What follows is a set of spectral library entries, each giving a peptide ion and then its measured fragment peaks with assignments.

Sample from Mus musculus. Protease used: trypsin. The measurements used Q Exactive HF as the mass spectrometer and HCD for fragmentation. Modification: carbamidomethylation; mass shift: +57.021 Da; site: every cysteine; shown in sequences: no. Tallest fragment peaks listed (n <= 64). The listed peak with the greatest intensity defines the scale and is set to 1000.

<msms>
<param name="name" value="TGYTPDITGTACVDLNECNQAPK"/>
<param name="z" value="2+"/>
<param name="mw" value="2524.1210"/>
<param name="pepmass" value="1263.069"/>
<mz>126.0549 129.1022 136.0753 138.0545 140.3936 144.0653 147.1013 147.1127 168.0652 175.1186 186.0758 204.0862 213.0862 226.1552 244.1649 265.1183 298.1741 301.6663 304.1303 314.1329 315.2022 322.1390 326.1693 366.1387 377.1817 395.1916 399.2233 405.1732 409.2071 423.1866 427.2166 443.2631 484.2400 557.3016 567.2799 585.2886 617.2581 635.2667 638.3126 717.3358 720.3582 730.3427 748.3518 831.3862 846.3760 849.4029 960.4204 1019.5306 1043.4742 1051.9719 1069.5914 1073.5054 1188.5271 1254.0608 1287.5909 1447.6261 1518.6747 1619.7205 1676.7404 1777.7871 1779.7440 2038.0447 2102.9507 2103.9219</mz>
<RelativeIntensity>175 58 330 760 41 68 64 51 437 54 248 1000 226 50 336 92 76 100 44 87 139 240 180 269 38 43 67 119 89 207 149 53 45 74 70 70 65 51 53 126 45 134 74 65 81 44 168 56 63 128 119 130 171 44 72 154 125 71 169 194 98 43 65 85</RelativeIntensity>
<assignment>"" "y1-H2O" "Imm-Y" "" "" "" "" "y1" "" "" "" "" "internal-PD" "y2-H2O" "y2" "internal-YT" "y3-NH3" "" "b3-H2O" "internal-TPD" "y3" "b3" "internal-PDI" "" "" "a4" "" "b4-H2O" "" "b4" "internal-TPDI" "y4" "internal-PDITG" "y5" "" "internal-PDITGT" "b6-H2O" "b6" "" "y6" "a7" "b7-H2O" "b7" "b8-H2O" "y7" "b8" "y8" "" "y19-NH3++" "y19++" "" "y9" "y10" "precursor-H2O++" "y11" "y12" "y13" "y14" "y15" "y16" "" "" "y19" ""</assignment>
</msms>
Conf.: 99%